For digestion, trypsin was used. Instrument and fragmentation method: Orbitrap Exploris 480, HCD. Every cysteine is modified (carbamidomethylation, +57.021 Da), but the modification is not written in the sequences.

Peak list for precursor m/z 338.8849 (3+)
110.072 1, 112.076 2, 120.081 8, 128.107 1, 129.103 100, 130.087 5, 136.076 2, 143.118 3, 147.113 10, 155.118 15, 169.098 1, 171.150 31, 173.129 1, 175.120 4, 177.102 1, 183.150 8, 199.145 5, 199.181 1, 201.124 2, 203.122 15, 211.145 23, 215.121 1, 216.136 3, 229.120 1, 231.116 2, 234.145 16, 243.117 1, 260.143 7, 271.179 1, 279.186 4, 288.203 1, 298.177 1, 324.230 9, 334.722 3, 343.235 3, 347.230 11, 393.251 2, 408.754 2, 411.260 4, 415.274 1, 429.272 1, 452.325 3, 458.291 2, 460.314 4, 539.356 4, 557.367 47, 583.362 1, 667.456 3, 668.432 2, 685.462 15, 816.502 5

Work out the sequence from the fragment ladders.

Precursor: m/z 338.8849; charge: 3+; neutral mass: 1013.633 Da.

The y-ion series, read from the C-terminus, with a start of 19.018 (water plus a proton):
y1 147.113: +128.095 = K
y2 234.145: +87.032 = S
y3 347.230: +113.085 = L/I
y4 460.314: +113.084 = L/I
y5 557.367: +97.053 = P
y6 685.462: +128.095 = K
y7 816.502: +131.040 = M
MH+ - last y ion: 198.14 = a mass that would fit V + V

Result: [198.14]MKPLLSK, incomplete where a mass is shown. Read L as L or I.

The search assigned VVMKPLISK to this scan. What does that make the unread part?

198.14 Da is VV, whose residues add up to 198.137.
The whole peptide comes to 1013.631 Da, against 1013.633 measured.

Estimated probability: 0.99
Annotated peaks: 129.103 (y1-H2O) | 130.087 (y1-NH3) | 147.113 (y1) | 171.150 (a2) | 173.129 (int. IS-CO) | 183.150 (int. PL-CO) | 199.145 (b2) | 201.124 (int. IS) | 203.122 (int. VM-CO) | 211.145 (int. PL) | 216.136 (y2-H2O) | 231.116 (int. VM) | 234.145 (y2) | 260.143 (int. MK) | 279.186 (y5^2) | 324.230 (int. PLI) | 334.722 (y6-NH3^2) | 343.235 (y6^2) | 347.230 (y3) | 408.754 (y7^2) | 411.260 (int. PLIS) | 452.325 (int. KPLI) | 458.291 (y8^2) | 460.314 (y4) | 539.356 (y5-H2O) | 557.367 (y5) | 667.456 (y6-H2O) | 668.432 (y6-NH3) | 685.462 (y6) | 816.502 (y7)